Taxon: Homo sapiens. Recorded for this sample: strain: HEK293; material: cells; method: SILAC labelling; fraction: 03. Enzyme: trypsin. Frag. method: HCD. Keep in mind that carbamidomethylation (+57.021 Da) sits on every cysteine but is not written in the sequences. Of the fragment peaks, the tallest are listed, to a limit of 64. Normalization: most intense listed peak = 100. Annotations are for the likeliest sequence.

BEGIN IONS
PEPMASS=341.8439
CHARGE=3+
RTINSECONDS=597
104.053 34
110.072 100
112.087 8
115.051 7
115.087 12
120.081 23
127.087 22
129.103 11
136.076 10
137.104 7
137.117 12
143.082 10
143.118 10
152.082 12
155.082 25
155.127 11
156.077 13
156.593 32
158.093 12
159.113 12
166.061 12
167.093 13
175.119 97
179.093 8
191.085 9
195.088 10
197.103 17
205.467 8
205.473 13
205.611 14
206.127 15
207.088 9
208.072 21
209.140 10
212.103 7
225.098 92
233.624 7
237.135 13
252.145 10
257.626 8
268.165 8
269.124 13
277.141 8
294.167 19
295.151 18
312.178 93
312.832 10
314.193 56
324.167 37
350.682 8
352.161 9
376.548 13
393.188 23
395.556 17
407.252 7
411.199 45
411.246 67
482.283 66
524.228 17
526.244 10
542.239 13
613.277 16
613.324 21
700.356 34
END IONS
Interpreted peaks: 104.053 imm. M; 110.072 imm. H; 112.087 imm. R-NH3; 156.593 y2++; 158.093 y1-NH3; 175.119 y1; 197.103 a2; 206.127 y3++; 207.088 b2-H2O; 209.140 HV-CO internal; 225.098 b2; 237.135 HV internal; 294.167 y2-H2O; 295.151 y2-NH3; 312.178 y2; 312.832 y8+++; 324.167 b3; 350.682 y6++; 393.188 b4-H2O; 411.199 b4; 411.246 y3; 482.283 y4; 524.228 b5-H2O; 542.239 b5; 613.277 b6; 613.324 y5; 700.356 y6
Ranked matches:
  SHVSMAVHR | 0.99
Formula: C42H70N16O12S; Calculated mass: 1022.5080 Da; Matched intensity: 66%; Bonds covered: 8 of 8; Protein match: Erythroid differentiation-related factor 1 (EDRF1, Q3B7T1); Protein positions: 141-149; Organism: Homo sapiens; Residues the ladder does not order: none